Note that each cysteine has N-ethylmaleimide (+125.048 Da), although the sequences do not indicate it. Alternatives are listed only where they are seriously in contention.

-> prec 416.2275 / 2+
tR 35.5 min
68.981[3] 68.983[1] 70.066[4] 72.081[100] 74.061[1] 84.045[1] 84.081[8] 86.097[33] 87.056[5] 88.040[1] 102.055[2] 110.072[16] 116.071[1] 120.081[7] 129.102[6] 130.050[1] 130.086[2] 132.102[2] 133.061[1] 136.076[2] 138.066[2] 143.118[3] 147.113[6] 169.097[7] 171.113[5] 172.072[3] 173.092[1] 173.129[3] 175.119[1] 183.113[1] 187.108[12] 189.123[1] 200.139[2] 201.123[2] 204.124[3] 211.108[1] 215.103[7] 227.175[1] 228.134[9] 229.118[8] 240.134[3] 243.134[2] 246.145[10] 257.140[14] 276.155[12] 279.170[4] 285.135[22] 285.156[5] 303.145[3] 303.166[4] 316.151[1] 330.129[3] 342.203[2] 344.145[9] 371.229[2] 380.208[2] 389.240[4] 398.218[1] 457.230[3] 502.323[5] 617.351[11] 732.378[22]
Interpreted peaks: 147.11 y1 +K, 276.16 y2 +E, 389.24 y3 +I, 502.32 y4 +L, 617.35 y5 +D, 732.38 y6 +D, 215.10 b2 +VD, 330.13 b3 +D, 129.10 y1-H2O, 130.09 y1-NH3, 371.23 y3-H2O, 187.11 a2, 201.12 int(DL-CO), 227.18 int(LI), 229.12 int(DL), 243.13 int(IE), 342.20 int(DLI), 344.15 int(DDL), 457.23 int(DDLI), 72.08 imm(V), 84.05 imm(E-H2O), 84.08 imm(K-NH3), 86.10 imm(L/I), 88.04 imm(D), 102.06 imm(E)
Best match: VDDLIEK
How sure: firm
Runners-up: -
PTMs: none
Formula: C36H62N8O14
Monoisotopic mass: 830.4385 Da
Error: +2.3 ppm
Share of listed intensity explained: 63%
Bonds covered: 6 of 6
Observed mass: 830.440 Da

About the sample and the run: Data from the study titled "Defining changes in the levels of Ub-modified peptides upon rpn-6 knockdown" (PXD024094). The material is from Caenorhabditis elegans. Recorded for this sample: material: whole worms; genotype: wild type; time: day 5 of adulthood; extract: diGly (K-ε-GG) peptide enrichment; treatment: vector RNAi (control). Protease: trypsin. MS instrument: Q Exactive HF | fragmentation: HCD.